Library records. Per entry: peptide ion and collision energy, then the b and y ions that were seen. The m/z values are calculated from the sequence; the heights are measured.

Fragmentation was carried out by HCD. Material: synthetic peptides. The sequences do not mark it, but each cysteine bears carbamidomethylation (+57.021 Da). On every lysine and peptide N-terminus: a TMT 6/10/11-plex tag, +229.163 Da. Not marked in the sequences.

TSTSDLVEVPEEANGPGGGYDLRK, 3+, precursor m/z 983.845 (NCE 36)
Mz 323.23 Int 53 y3²⁺
Mz 331.22 Int 11 b1
Mz 376.28 Int 23 y1
Mz 418.25 Int 6 b2
Mz 519.30 Int 11 b3
Mz 596.34 Int 15 y9²⁺
Mz 606.33 Int 6 b4
Mz 624.85 Int 26 y10²⁺
Mz 645.46 Int 38 y3
Mz 681.87 Int 13 y11²⁺
Mz 717.39 Int 17 y12²⁺
Mz 721.36 Int 87 b5
Mz 781.91 Int 9 y13²⁺
Mz 834.44 Int 70 b6
Mz 894.96 Int 57 y15²⁺
Mz 933.51 Int 49 b7
Mz 944.49 Int 21 y16²⁺
Mz 1037.59 Int 4 y7
Mz 1058.55 Int 6 y18²⁺
Mz 1062.55 Int 100 b8
Mz 1094.62 Int 6 y8
Mz 1115.09 Int 11 y19²⁺
Mz 1161.62 Int 57 b9
Mz 1191.67 Int 15 y9
Mz 1248.69 Int 17 y10
Mz 1310.16 Int 4 y23²⁺
Mz 1362.73 Int 13 y11
Mz 1387.72 Int 4 b11
Mz 1433.77 Int 11 y12
Mz 1788.91 Int 19 y15

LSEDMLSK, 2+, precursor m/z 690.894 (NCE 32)
Mz 343.25 Int 54 b1
Mz 376.28 Int 37 y1
Mz 430.29 Int 17 b2
Mz 463.31 Int 42 y2
Mz 559.33 Int 22 b3
Mz 576.39 Int 22 y3
Mz 674.36 Int 100 b4
Mz 707.43 Int 78 y4
Mz 805.40 Int 30 b5
Mz 822.46 Int 25 y5
Mz 918.48 Int 27 b6
Mz 951.50 Int 15 y6
Mz 1005.51 Int 16 b7
Mz 1038.53 Int 61 y7

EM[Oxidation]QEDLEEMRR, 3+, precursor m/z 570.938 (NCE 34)
Mz 175.12 Int 17 y1
Mz 231.63 Int 14 y3²⁺
Mz 296.16 Int 17 y4²⁺
Mz 331.22 Int 8 y2
Mz 359.21 Int 6 b1
Mz 360.68 Int 3 y5²⁺
Mz 417.22 Int 100 y6²⁺
Mz 474.73 Int 17 y7²⁺
Mz 506.25 Int 6 b2
Mz 591.30 Int 3 y4
Mz 603.28 Int 3 y9²⁺
Mz 634.31 Int 3 b3
Mz 720.35 Int 3 y5
Mz 763.35 Int 3 b4
Mz 768.85 Int 3 b10²⁺
Mz 878.38 Int 17 b5

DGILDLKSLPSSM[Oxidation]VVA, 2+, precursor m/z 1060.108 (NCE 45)
Mz 189.12 Int 2 y2
Mz 345.20 Int 100 b1
Mz 402.22 Int 9 b2
Mz 515.30 Int 10 b3
Mz 628.39 Int 6 b4
Mz 650.90 Int 12 b8²⁺
Mz 707.44 Int 6 b9²⁺
Mz 743.41 Int 28 b5
Mz 799.48 Int 2 b11²⁺
Mz 843.00 Int 1 b12²⁺
Mz 856.50 Int 5 b6

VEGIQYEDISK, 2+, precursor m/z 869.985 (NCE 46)
Mz 329.24 Int 67 b1
Mz 376.28 Int 25 y1
Mz 458.28 Int 79 b2
Mz 463.31 Int 29 y2
Mz 515.30 Int 100 b3
Mz 576.39 Int 16 y3
Mz 628.39 Int 31 b4
Mz 691.42 Int 5 y4
Mz 756.45 Int 21 b5
Mz 820.46 Int 3 y5
Mz 919.51 Int 3 b6
Mz 983.52 Int 2 y6
Mz 1048.55 Int 2 b7
Mz 1163.58 Int 6 b8

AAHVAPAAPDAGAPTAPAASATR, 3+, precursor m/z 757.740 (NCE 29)
Mz 175.12 Int 4 y1
Mz 255.16 Int 8 b3²⁺
Mz 301.21 Int 3 b1
Mz 304.69 Int 11 b4²⁺
Mz 337.19 Int 4 y7²⁺
Mz 340.21 Int 28 b5²⁺
Mz 347.20 Int 2 y3
Mz 372.24 Int 6 b2
Mz 372.70 Int 1 y8²⁺
Mz 388.73 Int 7 b6²⁺
Mz 424.25 Int 25 b7²⁺
Mz 434.24 Int 3 y4
Mz 459.77 Int 24 b8²⁺
Mz 471.75 Int 10 y10²⁺
Mz 505.27 Int 2 y5
Mz 508.30 Int 2 b9²⁺
Mz 509.30 Int 22 b3
Mz 565.81 Int 9 b10²⁺
Mz 576.31 Int 3 y6
Mz 601.33 Int 7 b11²⁺
Mz 608.37 Int 32 b4
Mz 629.84 Int 21 b12²⁺
Mz 665.36 Int 8 b13²⁺
Mz 673.36 Int 33 y7
Mz 677.34 Int 5 y15²⁺
Mz 679.41 Int 58 b5
Mz 712.86 Int 1 y16²⁺
Mz 744.40 Int 11 y8
Mz 845.45 Int 10 y9
Mz 847.50 Int 13 b7
Mz 918.54 Int 33 b8
Mz 942.50 Int 100 y10
Mz 1013.54 Int 9 y11
Mz 1070.56 Int 20 y12
Mz 1130.62 Int 1 b10
Mz 1141.60 Int 13 y13
Mz 1201.65 Int 1 b11
Mz 1256.62 Int 5 y14
Mz 1258.67 Int 3 b12
Mz 1329.71 Int 9 b13
Mz 1353.68 Int 28 y15
Mz 1424.71 Int 2 y16
Mz 1495.75 Int 2 y17

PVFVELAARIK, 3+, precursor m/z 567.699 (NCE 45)
Mz 327.22 Int 4 b1
Mz 358.75 Int 4 y4²⁺
Mz 376.28 Int 100 y1
Mz 394.27 Int 4 y5²⁺
Mz 426.29 Int 63 b2
Mz 450.81 Int 46 y6²⁺
Mz 489.36 Int 66 y2
Mz 515.33 Int 6 y7²⁺
Mz 564.87 Int 9 y8²⁺
Mz 573.36 Int 98 b3
Mz 606.87 Int 11 b9²⁺
Mz 638.40 Int 28 y9²⁺
Mz 645.46 Int 7 y3
Mz 672.43 Int 69 b4
Mz 687.94 Int 12 y10²⁺
Mz 716.50 Int 9 y4
Mz 787.54 Int 16 y5
Mz 801.47 Int 88 b5
Mz 900.62 Int 18 y6
Mz 914.55 Int 17 b6
Mz 985.59 Int 5 b7
Mz 1029.66 Int 29 y7
Mz 1056.63 Int 5 b8
Mz 1128.73 Int 23 y8
Mz 1275.80 Int 20 y9
Mz 1374.87 Int 8 y10

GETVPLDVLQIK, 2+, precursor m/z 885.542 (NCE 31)
Mz 287.19 Int 3 b1
Mz 376.28 Int 41 y1
Mz 416.23 Int 19 b2
Mz 489.36 Int 21 y2
Mz 517.28 Int 34 b3
Mz 577.87 Int 2 y8²⁺
Mz 616.35 Int 100 b4
Mz 617.42 Int 16 y3
Mz 713.40 Int 2 b5
Mz 730.50 Int 14 y4
Mz 826.49 Int 7 b6
Mz 829.57 Int 36 y5
Mz 941.51 Int 42 b7
Mz 944.60 Int 9 y6
Mz 1040.58 Int 13 b8
Mz 1057.68 Int 2 y7
Mz 1153.67 Int 17 b9
Mz 1154.73 Int 95 y8
Mz 1253.80 Int 8 y9
Mz 1281.73 Int 15 b10
Mz 1354.85 Int 9 y10
Mz 1394.81 Int 12 b11
Mz 1483.89 Int 2 y11

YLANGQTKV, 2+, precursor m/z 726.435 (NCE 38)
Mz 393.23 Int 100 b1
Mz 475.34 Int 27 y2
Mz 506.32 Int 54 b2
Mz 576.39 Int 24 y3
Mz 577.35 Int 35 b3
Mz 667.90 Int 20 b8²⁺
Mz 691.40 Int 20 b4
Mz 748.42 Int 11 b5
Mz 761.47 Int 25 y5
Mz 875.51 Int 28 y6
Mz 876.48 Int 18 b6
Mz 946.55 Int 35 y7
Mz 1059.64 Int 30 y8

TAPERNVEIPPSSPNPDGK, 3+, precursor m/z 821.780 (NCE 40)
Mz 323.19 Int 7 y4²⁺
Mz 331.22 Int 11 b1
Mz 376.28 Int 47 y1
Mz 392.73 Int 8 b5²⁺
Mz 402.26 Int 20 b2
Mz 428.74 Int 5 y6²⁺
Mz 433.30 Int 100 y2
Mz 449.75 Int 6 b6²⁺
Mz 499.29 Int 9 b7²⁺
Mz 548.32 Int 15 y3
Mz 563.81 Int 74 b8²⁺
Mz 564.30 Int 34 y9²⁺
Mz 612.82 Int 20 y10²⁺
Mz 620.35 Int 15 b9²⁺
Mz 628.35 Int 8 b4
Mz 645.38 Int 90 y4
Mz 668.87 Int 16 b10²⁺
Mz 669.37 Int 10 y11²⁺
Mz 759.42 Int 15 y5
Mz 760.92 Int 6 b12²⁺
Mz 856.47 Int 32 y6
Mz 1030.54 Int 8 y8
Mz 1031.54 Int 9 y17²⁺
Mz 1126.61 Int 67 b8
Mz 1127.59 Int 41 y9
Mz 1224.64 Int 15 y10
Mz 1239.69 Int 18 b9

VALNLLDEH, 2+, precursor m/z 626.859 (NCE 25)
Mz 156.08 Int 100 y1
Mz 285.12 Int 37 y2
Mz 329.24 Int 7 b1
Mz 400.15 Int 23 y3
Mz 400.28 Int 3 b2
Mz 513.23 Int 7 y4
Mz 513.36 Int 5 b3
Mz 740.36 Int 1 y6
Mz 740.49 Int 14 b5
Mz 853.57 Int 14 b6
Mz 924.48 Int 3 y8
Mz 968.60 Int 32 b7
Mz 1097.64 Int 40 b8

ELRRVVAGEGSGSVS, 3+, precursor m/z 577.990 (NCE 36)
Mz 106.05 Int 18 y1
Mz 205.12 Int 16 y2
Mz 359.21 Int 6 b1
Mz 555.85 Int 2 b8²⁺
Mz 620.37 Int 13 b9²⁺
Mz 648.88 Int 8 b10²⁺
Mz 687.38 Int 6 y14²⁺
Mz 692.40 Int 8 b11²⁺
Mz 720.91 Int 61 b12²⁺
Mz 764.43 Int 100 b13²⁺
Mz 813.96 Int 10 b14²⁺

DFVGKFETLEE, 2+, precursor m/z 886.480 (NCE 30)
Mz 148.06 Int 1 y1
Mz 277.10 Int 3 y2
Mz 345.20 Int 46 b1
Mz 390.19 Int 2 y3
Mz 491.23 Int 2 y4
Mz 492.27 Int 19 b2
Mz 503.31 Int 20 b5²⁺
Mz 576.84 Int 18 b6²⁺
Mz 591.33 Int 20 b3
Mz 641.37 Int 65 b7²⁺
Mz 648.36 Int 4 b4
Mz 691.89 Int 65 b8²⁺
Mz 748.43 Int 66 b9²⁺
Mz 812.95 Int 100 b10²⁺
Mz 1005.61 Int 2 b5
Mz 1124.60 Int 3 y7
Mz 1152.68 Int 1 b6
Mz 1181.63 Int 10 y8
Mz 1280.69 Int 4 y9
Mz 1281.72 Int 4 b7
Mz 1427.76 Int 6 y10

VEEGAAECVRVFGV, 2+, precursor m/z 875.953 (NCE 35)
Mz 118.09 Int 1 y1
Mz 175.11 Int 6 y2
Mz 322.18 Int 11 y3
Mz 329.24 Int 100 b1
Mz 421.24 Int 3 y4
Mz 458.28 Int 71 b2
Mz 577.35 Int 14 y5
Mz 587.32 Int 59 b3
Mz 644.35 Int 29 b4
Mz 665.83 Int 68 b10²⁺
Mz 676.41 Int 11 y6
Mz 711.84 Int 6 y13²⁺
Mz 715.38 Int 68 b5
Mz 786.42 Int 59 b6
Mz 788.90 Int 17 b12²⁺
Mz 817.41 Int 19 b13²⁺
Mz 836.44 Int 41 y7
Mz 915.46 Int 84 b7
Mz 965.49 Int 15 y8
Mz 1036.52 Int 25 y9
Mz 1075.49 Int 41 b8
Mz 1107.56 Int 15 y10
Mz 1164.58 Int 79 y11
Mz 1174.56 Int 17 b9
Mz 1293.63 Int 54 y12
Mz 1422.67 Int 79 y13